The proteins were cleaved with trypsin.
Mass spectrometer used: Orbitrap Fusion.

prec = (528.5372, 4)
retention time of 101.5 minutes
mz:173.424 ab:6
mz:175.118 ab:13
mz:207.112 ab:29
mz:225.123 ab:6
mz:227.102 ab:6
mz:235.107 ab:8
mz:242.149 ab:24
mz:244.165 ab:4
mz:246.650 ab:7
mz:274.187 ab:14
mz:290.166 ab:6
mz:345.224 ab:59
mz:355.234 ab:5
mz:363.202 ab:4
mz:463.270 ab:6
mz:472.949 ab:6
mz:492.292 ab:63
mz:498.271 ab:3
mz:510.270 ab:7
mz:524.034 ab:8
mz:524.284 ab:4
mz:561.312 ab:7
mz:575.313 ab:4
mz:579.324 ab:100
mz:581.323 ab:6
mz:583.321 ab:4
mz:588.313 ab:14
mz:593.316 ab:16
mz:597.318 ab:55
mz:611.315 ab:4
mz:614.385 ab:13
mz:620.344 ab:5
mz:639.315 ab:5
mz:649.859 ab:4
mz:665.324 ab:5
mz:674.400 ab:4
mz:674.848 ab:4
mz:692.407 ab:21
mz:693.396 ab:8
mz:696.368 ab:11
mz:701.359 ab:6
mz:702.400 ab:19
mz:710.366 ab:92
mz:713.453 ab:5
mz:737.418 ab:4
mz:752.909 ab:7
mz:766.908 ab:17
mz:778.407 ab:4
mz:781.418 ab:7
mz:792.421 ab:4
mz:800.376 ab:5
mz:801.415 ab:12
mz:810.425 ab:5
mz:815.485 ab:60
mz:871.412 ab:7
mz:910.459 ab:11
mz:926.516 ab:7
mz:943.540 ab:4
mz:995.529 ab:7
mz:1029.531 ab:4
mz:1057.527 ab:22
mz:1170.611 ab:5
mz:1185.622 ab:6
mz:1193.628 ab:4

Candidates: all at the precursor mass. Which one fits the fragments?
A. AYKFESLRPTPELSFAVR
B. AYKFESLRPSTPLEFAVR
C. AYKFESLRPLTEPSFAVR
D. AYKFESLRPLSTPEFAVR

AYKFESLRPTPELSFAVR (A).

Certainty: 99%
Ions assigned: y1 = 175.12, a2 = 207.11, int(PE) = 227.10, b2 = 235.11, y4(2+) = 246.65, y2 = 274.19, y5(2+) = 290.17, y3 = 345.22, b3 = 363.20, y4 = 492.29, b8(2+) = 498.27, b4 = 510.27, p-H2O(4+) = 524.03, p-NH3(4+) = 524.28, y5-H2O = 561.31, y5 = 579.32, b10-H2O(2+) = 588.31, b10(2+) = 597.32, a5 = 611.32, b5 = 639.32, y6-H2O = 674.40, y6 = 692.41, y12(2+) = 693.40, b12-H2O(2+) = 701.36, b12(2+) = 710.37, b13(2+) = 766.91, b14-H2O(2+) = 801.42, b14(2+) = 810.43, b8 = 995.53, b10 = 1193.63